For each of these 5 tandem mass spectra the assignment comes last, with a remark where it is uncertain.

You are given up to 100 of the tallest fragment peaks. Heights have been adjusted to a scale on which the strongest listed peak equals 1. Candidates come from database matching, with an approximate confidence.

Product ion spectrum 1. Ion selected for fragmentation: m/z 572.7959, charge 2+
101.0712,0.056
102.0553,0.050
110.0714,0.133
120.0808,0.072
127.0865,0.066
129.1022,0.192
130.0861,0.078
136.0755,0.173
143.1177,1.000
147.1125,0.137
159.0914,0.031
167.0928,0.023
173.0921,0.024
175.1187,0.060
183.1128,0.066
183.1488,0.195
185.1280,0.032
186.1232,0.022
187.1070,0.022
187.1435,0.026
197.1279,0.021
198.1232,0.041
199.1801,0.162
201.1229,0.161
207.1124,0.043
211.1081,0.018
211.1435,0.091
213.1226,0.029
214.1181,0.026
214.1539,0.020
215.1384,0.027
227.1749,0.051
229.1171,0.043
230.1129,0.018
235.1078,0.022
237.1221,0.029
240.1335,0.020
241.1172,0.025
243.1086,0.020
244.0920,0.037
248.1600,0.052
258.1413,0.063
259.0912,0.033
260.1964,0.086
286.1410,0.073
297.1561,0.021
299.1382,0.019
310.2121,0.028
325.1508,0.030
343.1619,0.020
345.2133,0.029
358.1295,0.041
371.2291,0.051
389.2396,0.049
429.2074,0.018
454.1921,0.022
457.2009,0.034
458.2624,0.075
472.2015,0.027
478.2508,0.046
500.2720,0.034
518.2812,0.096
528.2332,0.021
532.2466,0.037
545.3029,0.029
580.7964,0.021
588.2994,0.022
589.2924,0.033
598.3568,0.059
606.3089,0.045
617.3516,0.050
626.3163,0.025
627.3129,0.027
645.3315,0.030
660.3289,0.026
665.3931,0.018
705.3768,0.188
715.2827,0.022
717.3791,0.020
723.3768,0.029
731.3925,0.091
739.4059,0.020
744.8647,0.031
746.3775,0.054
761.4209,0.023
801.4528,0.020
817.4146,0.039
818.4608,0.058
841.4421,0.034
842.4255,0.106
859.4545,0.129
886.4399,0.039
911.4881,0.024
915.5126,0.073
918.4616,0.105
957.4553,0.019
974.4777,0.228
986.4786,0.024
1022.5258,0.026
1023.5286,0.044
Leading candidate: (cam)-IDQNVEELK (prob. 85%)
Bonds covered: 8 of 8; Residues whose order the peaks leave open: none
Identified fragments:
147.1125 → y1
260.1964 → y2
389.2396 → y3
518.2812 → y4
617.3516 → y5
731.3925 → y6
859.4545 → y7
974.4777 → y8
286.1410 → b2
627.3129 → b5
129.1022 → y1-H2O
130.0861 → y1-NH3
371.2291 → y3-H2O
500.2720 → y4-H2O
841.4421 → y7-H2O
842.4255 → y7-NH3
957.4553 → y8-NH3
143.1177 → a1
258.1413 → a2
325.1508 → internal NVE-H2O
343.1619 → internal NVE
457.2009 → internal DQNV
472.2015 → internal NVEE
101.0712 → imm(Q)
102.0553 → imm(E)

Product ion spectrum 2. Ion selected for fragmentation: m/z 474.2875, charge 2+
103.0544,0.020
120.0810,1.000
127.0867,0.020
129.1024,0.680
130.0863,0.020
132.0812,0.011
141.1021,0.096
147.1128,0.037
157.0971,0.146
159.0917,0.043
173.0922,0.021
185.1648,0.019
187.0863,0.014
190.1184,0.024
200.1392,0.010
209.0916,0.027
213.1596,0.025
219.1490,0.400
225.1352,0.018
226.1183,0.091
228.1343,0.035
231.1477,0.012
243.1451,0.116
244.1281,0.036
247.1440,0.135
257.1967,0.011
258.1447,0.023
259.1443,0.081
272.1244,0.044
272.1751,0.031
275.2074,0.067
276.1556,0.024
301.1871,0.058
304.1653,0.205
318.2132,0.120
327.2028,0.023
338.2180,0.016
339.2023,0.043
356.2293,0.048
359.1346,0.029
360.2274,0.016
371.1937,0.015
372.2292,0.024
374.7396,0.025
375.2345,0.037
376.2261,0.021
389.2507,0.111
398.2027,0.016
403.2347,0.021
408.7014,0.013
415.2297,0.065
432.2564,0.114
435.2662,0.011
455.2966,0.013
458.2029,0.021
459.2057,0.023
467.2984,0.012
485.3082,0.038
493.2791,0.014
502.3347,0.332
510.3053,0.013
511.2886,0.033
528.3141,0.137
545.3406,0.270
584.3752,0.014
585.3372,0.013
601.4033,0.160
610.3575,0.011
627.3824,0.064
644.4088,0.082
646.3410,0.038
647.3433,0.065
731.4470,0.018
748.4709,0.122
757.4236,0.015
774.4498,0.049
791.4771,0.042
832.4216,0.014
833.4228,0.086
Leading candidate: GVFVLNK(carb)K (prob. 85%)
Bonds covered: 6 of 7; Residues whose order the peaks leave open: G1-V2
Identified fragments:
147.1128 → y1
318.2132 → y2
432.2564 → y3
545.3406 → y4
644.4088 → y5
791.4771 → y6
157.0971 → b2
304.1653 → b3
403.2347 → b4
130.0863 → y1-NH3
301.1871 → y2-NH3
415.2297 → y3-NH3
528.3141 → y4-NH3
627.3824 → y5-NH3
774.4498 → y6-NH3
129.1024 → a2
185.1648 → internal VL-CO
200.1392 → internal LN-CO
213.1596 → internal VL
219.1490 → internal VF-CO
228.1343 → internal LN
247.1440 → internal VF
327.2028 → internal VLN
360.2274 → internal FVL
120.0810 → imm(F)

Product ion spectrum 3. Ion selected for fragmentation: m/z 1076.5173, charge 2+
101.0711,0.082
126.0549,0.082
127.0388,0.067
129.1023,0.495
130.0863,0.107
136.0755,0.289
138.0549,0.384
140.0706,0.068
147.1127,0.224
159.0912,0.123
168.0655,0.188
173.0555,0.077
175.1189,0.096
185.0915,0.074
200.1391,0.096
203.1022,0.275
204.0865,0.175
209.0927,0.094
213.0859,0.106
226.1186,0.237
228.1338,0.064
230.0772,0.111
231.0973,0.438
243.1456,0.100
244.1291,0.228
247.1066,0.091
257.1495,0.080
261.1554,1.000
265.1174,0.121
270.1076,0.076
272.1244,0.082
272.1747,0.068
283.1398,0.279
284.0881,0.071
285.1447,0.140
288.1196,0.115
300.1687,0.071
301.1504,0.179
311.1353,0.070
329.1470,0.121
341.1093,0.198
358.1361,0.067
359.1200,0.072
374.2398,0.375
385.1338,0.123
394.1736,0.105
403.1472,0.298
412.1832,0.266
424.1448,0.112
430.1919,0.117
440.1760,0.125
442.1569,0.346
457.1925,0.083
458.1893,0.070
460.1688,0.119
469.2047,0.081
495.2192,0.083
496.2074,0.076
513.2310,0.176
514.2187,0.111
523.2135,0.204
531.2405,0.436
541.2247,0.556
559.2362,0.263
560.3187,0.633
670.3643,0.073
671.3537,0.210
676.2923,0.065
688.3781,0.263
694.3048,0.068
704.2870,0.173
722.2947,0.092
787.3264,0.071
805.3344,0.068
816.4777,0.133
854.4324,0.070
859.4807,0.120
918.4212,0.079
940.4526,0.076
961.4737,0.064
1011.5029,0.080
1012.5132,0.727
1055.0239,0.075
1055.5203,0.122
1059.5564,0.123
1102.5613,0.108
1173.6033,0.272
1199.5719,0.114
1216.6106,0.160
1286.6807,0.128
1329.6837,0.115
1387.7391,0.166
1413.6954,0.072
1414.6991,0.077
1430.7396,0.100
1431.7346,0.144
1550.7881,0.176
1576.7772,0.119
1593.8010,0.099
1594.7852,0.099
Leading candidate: TEGDGVYTLNNEK(carb)QWINK (prob. 85%)
Bonds covered: 15 of 17; Residues whose order the peaks leave open: T1-E2, N11-E12
Identified fragments:
147.1127 → y1
261.1554 → y2
374.2398 → y3
560.3187 → y4
688.3781 → y5
859.4807 → y6
1102.5613 → y8
1216.6106 → y9
1329.6837 → y10
1430.7396 → y11
1593.8010 → y12
961.4737 → y16++
231.0973 → b2
288.1196 → b3
403.1472 → b4
460.1688 → b5
559.2362 → b6
722.2947 → b7
129.1023 → y1-H2O
130.0863 → y1-NH3
243.1456 → y2-H2O
244.1291 → y2-NH3
671.3537 → y5-NH3
1199.5719 → y9-NH3
1576.7772 → y12-NH3
213.0859 → b2-H2O
270.1076 → b3-H2O
385.1338 → b4-H2O
442.1569 → b5-H2O
541.2247 → b6-H2O
704.2870 → b7-H2O
805.3344 → b8-H2O
918.4212 → b9-H2O
203.1022 → a2
531.2405 → a6
694.3048 → a7
173.0555 → internal GD
200.1391 → internal LN-CO
228.1338 → internal LN
230.0772 → internal GDG
247.1066 → internal YT-H2O
265.1174 → internal YT
272.1244 → internal DGV
283.1398 → internal EK(carb)-H2O
300.1687 → internal K(carb)Q
301.1504 → internal EK(carb)
329.1470 → internal GDGV
358.1361 → internal NNE
359.1200 → internal EGDG
101.0711 → imm(Q)
136.0755 → imm(Y)
159.0912 → imm(W)
1431.7346 → y11 iso1

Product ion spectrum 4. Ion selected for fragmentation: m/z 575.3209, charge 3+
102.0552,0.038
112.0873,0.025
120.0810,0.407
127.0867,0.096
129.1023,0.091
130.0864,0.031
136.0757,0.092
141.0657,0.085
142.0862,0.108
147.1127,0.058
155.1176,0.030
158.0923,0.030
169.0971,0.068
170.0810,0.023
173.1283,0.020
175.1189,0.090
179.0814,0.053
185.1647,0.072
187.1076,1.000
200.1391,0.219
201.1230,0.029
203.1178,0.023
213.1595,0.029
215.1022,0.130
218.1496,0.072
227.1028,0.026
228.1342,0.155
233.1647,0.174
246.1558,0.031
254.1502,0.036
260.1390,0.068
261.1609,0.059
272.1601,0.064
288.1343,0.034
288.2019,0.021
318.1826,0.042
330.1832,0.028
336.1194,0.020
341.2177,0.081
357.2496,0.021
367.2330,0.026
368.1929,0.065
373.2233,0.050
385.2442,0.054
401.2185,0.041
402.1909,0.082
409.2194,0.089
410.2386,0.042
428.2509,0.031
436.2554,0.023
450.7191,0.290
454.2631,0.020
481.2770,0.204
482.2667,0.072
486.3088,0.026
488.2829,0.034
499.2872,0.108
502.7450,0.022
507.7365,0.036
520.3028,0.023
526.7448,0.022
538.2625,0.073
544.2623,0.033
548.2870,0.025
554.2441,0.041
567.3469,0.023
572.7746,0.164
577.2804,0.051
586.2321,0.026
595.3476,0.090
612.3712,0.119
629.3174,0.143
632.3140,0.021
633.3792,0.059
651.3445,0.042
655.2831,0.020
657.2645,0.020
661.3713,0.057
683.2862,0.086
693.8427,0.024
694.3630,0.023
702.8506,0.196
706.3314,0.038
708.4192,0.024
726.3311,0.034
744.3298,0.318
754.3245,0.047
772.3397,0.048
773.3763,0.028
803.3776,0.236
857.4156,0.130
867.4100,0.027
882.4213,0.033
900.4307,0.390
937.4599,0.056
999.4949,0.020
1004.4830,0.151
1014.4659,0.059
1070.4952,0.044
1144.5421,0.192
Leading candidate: (cam)-GIISALLVPPETEEAK (prob. 75%)
Identified fragments:
147.1127 → y1
218.1496 → y2
577.2804 → y5
706.3314 → y6
803.3776 → y7
402.1909 → y7++
900.4307 → y8
450.7191 → y8++
999.4949 → y9
228.1342 → b2
341.2177 → b3
428.2509 → b4
499.2872 → b5
612.3712 → b6
129.1023 → y1-H2O
130.0864 → y1-NH3
201.1230 → y2-NH3
882.4213 → y8-H2O
548.2870 → y10-NH3++
410.2386 → b4-H2O
481.2770 → b5-H2O
200.1391 → a2
254.1502 → internal ISA-H2O
272.1601 → internal ISA
385.2442 → internal IISA
554.2441 → internal PPETE
586.2321 → internal PETEE
683.2862 → internal PPETEE
102.0552 → imm(E)

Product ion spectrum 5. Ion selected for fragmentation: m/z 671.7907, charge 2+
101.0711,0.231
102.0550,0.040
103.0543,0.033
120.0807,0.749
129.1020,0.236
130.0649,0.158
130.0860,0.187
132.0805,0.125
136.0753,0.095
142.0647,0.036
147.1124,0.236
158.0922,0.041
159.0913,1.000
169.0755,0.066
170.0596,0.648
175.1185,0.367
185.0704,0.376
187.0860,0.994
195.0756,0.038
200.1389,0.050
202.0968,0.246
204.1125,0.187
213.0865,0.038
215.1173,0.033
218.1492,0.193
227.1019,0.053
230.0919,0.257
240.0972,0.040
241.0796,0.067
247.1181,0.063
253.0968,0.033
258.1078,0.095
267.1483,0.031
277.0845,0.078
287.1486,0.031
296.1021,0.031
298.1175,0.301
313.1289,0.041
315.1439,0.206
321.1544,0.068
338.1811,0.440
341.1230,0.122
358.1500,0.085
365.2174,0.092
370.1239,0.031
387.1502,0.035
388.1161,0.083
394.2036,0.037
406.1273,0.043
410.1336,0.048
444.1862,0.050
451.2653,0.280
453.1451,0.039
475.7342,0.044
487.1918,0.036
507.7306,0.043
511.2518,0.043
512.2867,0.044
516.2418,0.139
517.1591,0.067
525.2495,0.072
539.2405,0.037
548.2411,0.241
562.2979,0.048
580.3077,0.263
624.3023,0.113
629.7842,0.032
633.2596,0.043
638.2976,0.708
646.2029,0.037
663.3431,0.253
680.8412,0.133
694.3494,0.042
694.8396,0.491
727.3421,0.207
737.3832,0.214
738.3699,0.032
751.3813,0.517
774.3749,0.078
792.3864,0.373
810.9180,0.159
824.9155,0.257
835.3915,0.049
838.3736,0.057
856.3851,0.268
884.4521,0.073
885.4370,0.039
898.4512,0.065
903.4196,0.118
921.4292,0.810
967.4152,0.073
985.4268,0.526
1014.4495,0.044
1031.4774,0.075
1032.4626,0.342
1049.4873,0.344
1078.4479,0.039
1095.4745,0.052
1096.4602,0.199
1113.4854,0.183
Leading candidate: (carb)-WQEEM(ox)ELYR (prob. 90%)
Bonds covered: 8 of 8; Residues whose order the peaks leave open: none
Identified fragments:
175.1185 → y1
338.1811 → y2
451.2653 → y3
580.3077 → y4
727.3421 → y5
856.3851 → y6
985.4268 → y7
1113.4854 → y8
230.0919 → b1
358.1500 → b2
487.1918 → b3
158.0922 → y1-NH3
321.1544 → y2-NH3
562.2979 → y4-H2O
663.3431 → y5-CH4SO
792.3864 → y6-CH4SO
838.3736 → y6-H2O
921.4292 → y7-CH4SO
967.4152 → y7-H2O
1049.4873 → y8-CH4SO
1095.4745 → y8-H2O
1096.4602 → y8-NH3
548.2411 → y8-H2O++
341.1230 → b2-NH3
202.0968 → a1
387.1502 → internal QEE
388.1161 → internal EEM(ox)-H2O
406.1273 → internal EEM(ox)
101.0711 → imm(Q)
102.0550 → imm(E)
136.0753 → imm(Y)
159.0913 → imm(W)

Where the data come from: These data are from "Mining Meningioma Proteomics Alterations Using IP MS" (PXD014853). The sample comes from Homo sapiens. Conditions of this sample: material: brain tumor tissue lysate; treatment: immunoprecipitation with anti-ANXA2 antibody; extract: ANXA2 immunoprecipitate, SDS-PAGE separated. The protease here was trypsin. The instrument was Q Exactive, and the fragmentation method was HCD.